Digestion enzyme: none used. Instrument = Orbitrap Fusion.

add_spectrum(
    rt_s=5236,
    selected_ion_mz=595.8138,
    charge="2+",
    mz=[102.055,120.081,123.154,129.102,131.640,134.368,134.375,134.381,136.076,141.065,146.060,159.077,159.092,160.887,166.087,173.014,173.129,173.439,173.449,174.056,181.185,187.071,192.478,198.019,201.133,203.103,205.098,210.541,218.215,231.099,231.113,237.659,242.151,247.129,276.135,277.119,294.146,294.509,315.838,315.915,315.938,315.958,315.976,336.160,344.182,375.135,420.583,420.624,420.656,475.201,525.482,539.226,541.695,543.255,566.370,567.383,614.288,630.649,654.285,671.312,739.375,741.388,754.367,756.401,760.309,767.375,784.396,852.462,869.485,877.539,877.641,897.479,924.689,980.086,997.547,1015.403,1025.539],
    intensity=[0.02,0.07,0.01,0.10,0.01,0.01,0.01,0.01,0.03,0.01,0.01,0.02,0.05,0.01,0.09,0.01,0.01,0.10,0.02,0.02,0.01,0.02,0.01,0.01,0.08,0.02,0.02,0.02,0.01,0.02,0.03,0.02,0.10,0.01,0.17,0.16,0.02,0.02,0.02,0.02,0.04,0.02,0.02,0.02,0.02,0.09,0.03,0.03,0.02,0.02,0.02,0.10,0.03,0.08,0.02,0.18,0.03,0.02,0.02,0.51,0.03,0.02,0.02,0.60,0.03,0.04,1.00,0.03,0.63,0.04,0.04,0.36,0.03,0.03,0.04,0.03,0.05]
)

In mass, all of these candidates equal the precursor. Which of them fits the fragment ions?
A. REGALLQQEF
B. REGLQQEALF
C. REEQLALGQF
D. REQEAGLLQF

D

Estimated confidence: 0.99
Peak assignments: imm E at 102.055; imm F at 120.081; y1+ at 166.087; internal LQ at 242.151; y2-H2O+ at 276.135; y2-NH3+ at 277.119; y2+ at 294.146; b6++ at 336.160; b4+ at 543.255; b5+ at 614.288; b6-NH3+ at 654.285; b6+ at 671.312; a7+ at 756.401; b7-NH3+ at 767.375; b7+ at 784.396; a8+ at 869.485; b8+ at 897.479; a9+ at 997.547; b9+ at 1025.539